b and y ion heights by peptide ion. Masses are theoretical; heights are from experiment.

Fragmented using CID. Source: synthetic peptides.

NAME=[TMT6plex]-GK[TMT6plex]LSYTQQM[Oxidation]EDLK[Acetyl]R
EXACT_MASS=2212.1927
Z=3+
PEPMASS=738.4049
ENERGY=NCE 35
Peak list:
322.728 / 4% "b2^2"
345.224 / 5% "y2"
379.270 / 9% "b3^2"
422.786 / 18% "b4^2"
458.309 / 75% "y3"
489.240 / 2% "y7^2"
504.318 / 9% "b5^2"
554.842 / 13% "b6^2"
573.336 / 19% "y4"
603.793 / 2% "y9^2"
618.871 / 32% "b7^2"
644.450 / 3% "b2"
682.901 / 20% "b8^2"
685.324 / 4% "y10^2"
702.378 / 23% "y5"
728.840 / 2% "y11^2"
756.418 / 10% "b9^2"
757.534 / 5% "b3"
785.383 / 15% "y12^2"
820.940 / 20% "b10^2"
844.566 / 3% "b4"
849.413 / 8% "y6"
878.453 / 100% "b11^2"
934.995 / 9% "b12^2"
977.472 / 6% "y7"
1007.629 / 6% "b5"
1020.048 / 33% "b13^2"
1105.531 / 4% "y8"
1108.677 / 5% "b6"
1206.578 / 4% "y9"
1236.735 / 4% "b7"
1364.794 / 1% "b8"
1369.642 / 2% "y10"
1456.674 / 1% "y11"
//

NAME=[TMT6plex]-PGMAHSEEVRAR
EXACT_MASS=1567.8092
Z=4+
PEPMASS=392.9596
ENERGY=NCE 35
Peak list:
175.119 / 6% "y1"
201.632 / 2% "y3^2"
246.156 / 3% "y2"
251.166 / 100% "y4^2"
315.688 / 6% "y5^2"
327.223 / 2% "b1"
328.505 / 29% "y8^3"
352.184 / 7% "y9^3"
362.194 / 14% "b5^2"
380.209 / 15% "y6^2"
384.244 / 29% "b2"
402.257 / 3% "y3"
405.710 / 5% "b6^2"
414.872 / 3% "y11^3"
423.725 / 42% "y7^2"
441.894 / 5% "b10^3"
465.573 / 21% "b11^3"
470.231 / 7% "b7^2"
492.254 / 36% "y8^2"
501.326 / 2% "y4"
515.285 / 19% "b3"
527.773 / 7% "y9^2"
534.753 / 63% "b8^2"
584.287 / 1% "b9^2"
586.322 / 23% "b4"
593.293 / 1% "y10^2"
621.804 / 2% "y11^2"
630.368 / 1% "y5"
723.381 / 2% "b5"
//

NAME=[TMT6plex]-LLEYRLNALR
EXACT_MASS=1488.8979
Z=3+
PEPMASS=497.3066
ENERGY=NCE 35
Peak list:
175.119 / 3% "y1"
343.254 / 3% "b1"
359.240 / 1% "y3"
453.269 / 100% "y7^2"
456.338 / 6% "b2"
473.283 / 3% "y4"
566.340 / 2% "b7^2"
574.333 / 1% "y9^2"
585.381 / 38% "b3"
586.367 / 17% "y5"
601.858 / 6% "b8^2"
658.400 / 14% "b9^2"
//

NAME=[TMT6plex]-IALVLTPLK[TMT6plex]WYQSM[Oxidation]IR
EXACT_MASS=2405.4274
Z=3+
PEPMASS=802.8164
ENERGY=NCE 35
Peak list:
343.254 / 25% "b1"
414.291 / 25% "b2"
527.375 / 50% "b3"
626.444 / 50% "b4"
704.489 / 25% "b9^2"
739.528 / 50% "b5"
783.937 / 75% "y10^2"
834.461 / 50% "y11^2"
840.576 / 50% "b6"
879.060 / 25% "b11^2"
891.003 / 25% "y12^2"
940.537 / 50% "y13^2"
997.079 / 25% "y14^2"
1032.598 / 100% "y15^2"
//

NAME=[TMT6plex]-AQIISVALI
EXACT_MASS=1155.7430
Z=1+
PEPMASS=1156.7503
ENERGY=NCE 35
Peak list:
429.266 / 7% "b2"
542.350 / 13% "b3"
655.434 / 25% "b4"
742.466 / 23% "b5"
841.534 / 40% "b6"
912.572 / 85% "b7"
1025.656 / 100% "b8"
//

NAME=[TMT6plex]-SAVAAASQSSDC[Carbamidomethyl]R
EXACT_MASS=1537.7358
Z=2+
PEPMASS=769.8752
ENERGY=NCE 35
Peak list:
317.202 / 17% "b1"
335.150 / 96% "y2"
388.239 / 34% "b2"
450.177 / 3% "y3"
487.308 / 43% "b3"
537.209 / 3% "y4"
558.345 / 43% "b4"
624.241 / 7% "y5"
629.382 / 39% "b5"
700.419 / 39% "b6"
752.299 / 9% "y6"
787.451 / 11% "b7"
839.331 / 19% "y7"
910.368 / 25% "y8"
915.510 / 12% "b8"
981.405 / 33% "y9"
1002.542 / 9% "b9"
1052.443 / 50% "y10"
1089.574 / 4% "b10"
1151.511 / 18% "y11"
1204.601 / 100% "b11"
1222.548 / 14% "y12"
1364.631 / 5% "b12"
//

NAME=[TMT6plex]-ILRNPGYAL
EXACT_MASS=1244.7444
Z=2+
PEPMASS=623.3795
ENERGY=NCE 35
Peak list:
203.139 / 3% "y2"
343.254 / 16% "b1"
363.745 / 25% "b4^2"
412.271 / 2% "b5^2"
440.782 / 18% "b6^2"
456.338 / 10% "b2"
520.277 / 22% "y5"
522.314 / 100% "b7^2"
557.832 / 65% "b8^2"
612.439 / 9% "b3"
634.320 / 2% "y6"
726.482 / 20% "b4"
790.421 / 11% "y7"
880.557 / 8% "b6"
903.505 / 35% "y8"
1043.620 / 11% "b7"
1114.657 / 3% "b8"
//

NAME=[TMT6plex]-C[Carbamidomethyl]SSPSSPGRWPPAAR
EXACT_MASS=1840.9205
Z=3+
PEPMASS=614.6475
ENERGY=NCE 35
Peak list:
175.119 / 4% "y1"
246.156 / 1% "y2"
256.153 / 5% "y5^2"
317.193 / 3% "y3"
390.201 / 11% "b1"
414.246 / 12% "y4"
427.243 / 4% "y7^2"
455.754 / 6% "y8^2"
477.233 / 12% "b2"
504.280 / 19% "y9^2"
511.299 / 59% "y5"
547.796 / 8% "y10^2"
564.265 / 40% "b3"
573.282 / 78% "b9^2"
591.312 / 11% "y11^2"
639.839 / 20% "y12^2"
661.318 / 4% "b4"
666.322 / 18% "b10^2"
683.355 / 16% "y13^2"
697.378 / 50% "y6"
714.848 / 13% "b11^2"
726.871 / 20% "y14^2"
748.350 / 17% "b5"
763.375 / 7% "b12^2"
798.893 / 42% "b13^2"
834.412 / 100% "b14^2"
835.382 / 61% "b6"
853.479 / 2% "y7"
932.435 / 2% "b7"
989.456 / 4% "b8"
1007.553 / 3% "y9"
1278.670 / 1% "y12"
//

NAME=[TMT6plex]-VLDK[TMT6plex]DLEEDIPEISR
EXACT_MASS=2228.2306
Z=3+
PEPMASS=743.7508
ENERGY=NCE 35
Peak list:
301.169 / 3% "y5^2"
329.239 / 8% "b1"
375.235 / 11% "y3"
442.323 / 5% "b2"
457.807 / 5% "b4^2"
479.746 / 4% "y8^2"
504.278 / 1% "y4"
515.321 / 84% "b5^2"
557.350 / 45% "b3"
571.863 / 14% "b6^2"
601.330 / 22% "y5"
636.384 / 34% "b7^2"
700.906 / 20% "b8^2"
714.414 / 84% "y6"
758.419 / 100% "b9^2"
814.961 / 31% "b10^2"
829.441 / 10% "y7"
836.951 / 36% "y12^2"
863.487 / 3% "b11^2"
894.465 / 9% "y13^2"
914.608 / 2% "b4"
928.009 / 30% "b12^2"
951.007 / 12% "y14^2"
958.484 / 12% "y8"
984.551 / 4% "b13^2"
1028.067 / 15% "b14^2"
1029.635 / 9% "b5"
1087.527 / 5% "y9"
1200.611 / 29% "y10"
1315.638 / 1% "y11"
1515.831 / 2% "b9"
1628.915 / 2% "b10"
//

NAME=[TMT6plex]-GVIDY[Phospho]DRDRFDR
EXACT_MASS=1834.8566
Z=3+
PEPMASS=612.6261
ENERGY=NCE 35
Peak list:
175.119 / 4% "y1"
287.192 / 3% "b1"
297.161 / 1% "y4^2"
354.675 / 5% "y5^2"
386.260 / 7% "b2"
432.725 / 8% "y6^2"
437.214 / 2% "y3"
490.239 / 1% "y7^2"
499.344 / 7% "b3"
564.768 / 9% "b7^2"
593.315 / 15% "y4"
614.371 / 3% "b4"
622.281 / 20% "b8^2"
700.332 / 2% "b9^2"
708.342 / 2% "y5"
725.809 / 1% "y10^2"
773.866 / 3% "b10^2"
775.343 / 1% "y11^2"
831.380 / 100% "b11^2"
972.428 / 13% "b6"
//

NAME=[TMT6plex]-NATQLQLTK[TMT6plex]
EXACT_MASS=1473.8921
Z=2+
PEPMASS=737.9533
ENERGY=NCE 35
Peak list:
344.213 / 53% "b1"
359.737 / 2% "y4^2"
376.276 / 62% "y1"
415.250 / 50% "b2"
416.279 / 7% "y5^2"
477.323 / 87% "y2"
516.298 / 44% "b3"
590.407 / 80% "y3"
644.357 / 100% "b4"
718.466 / 73% "y4"
757.441 / 62% "b5"
831.550 / 80% "y5"
885.499 / 92% "b6"
959.609 / 42% "y6"
998.583 / 58% "b7"
1060.656 / 59% "y7"
1099.631 / 34% "b8"
1131.693 / 38% "y8"
//

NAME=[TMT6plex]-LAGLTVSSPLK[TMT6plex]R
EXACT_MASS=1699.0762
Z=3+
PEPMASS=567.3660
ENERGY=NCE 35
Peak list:
175.119 / 13% "y1"
343.254 / 51% "b1"
415.276 / 26% "y5^2"
471.313 / 32% "b3"
584.397 / 47% "b4"
615.393 / 9% "y9^2"
643.903 / 43% "y10^2"
679.422 / 100% "y11^2"
685.445 / 68% "b5"
742.514 / 34% "y4"
763.490 / 92% "b11^2"
784.513 / 21% "b6"
829.546 / 13% "y5"
871.545 / 15% "b7"
916.578 / 28% "y6"
958.577 / 9% "b8"
1015.646 / 8% "y7"
1116.694 / 9% "y8"
1168.714 / 2% "b10"
//

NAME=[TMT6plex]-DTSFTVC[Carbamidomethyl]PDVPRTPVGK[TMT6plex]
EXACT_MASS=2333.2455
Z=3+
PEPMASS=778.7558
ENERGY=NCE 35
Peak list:
315.213 / 3% "y4^2"
345.197 / 5% "b1"
376.276 / 4% "y1"
433.297 / 5% "y2"
443.787 / 4% "y6^2"
446.245 / 2% "b2"
492.314 / 11% "y7^2"
533.277 / 13% "b3"
541.848 / 100% "y8^2"
599.361 / 1% "y9^2"
629.418 / 13% "y4"
647.888 / 7% "y10^2"
680.345 / 5% "b4"
727.903 / 8% "y11^2"
730.466 / 8% "y5"
781.393 / 3% "b5"
802.901 / 5% "b12^2"
827.961 / 5% "y13^2"
853.424 / 4% "b13^2"
880.461 / 11% "b6"
886.567 / 2% "y6"
901.495 / 5% "y14^2"
945.011 / 8% "y15^2"
951.485 / 1% "b15^2"
979.996 / 3% "b16^2"
983.620 / 4% "y7"
995.535 / 16% "y16^2"
1040.492 / 8% "b7"
1082.688 / 4% "y8"
1197.715 / 1% "y9"
1252.572 / 35% "b9"
1294.768 / 3% "y10"
1351.640 / 3% "b10"
//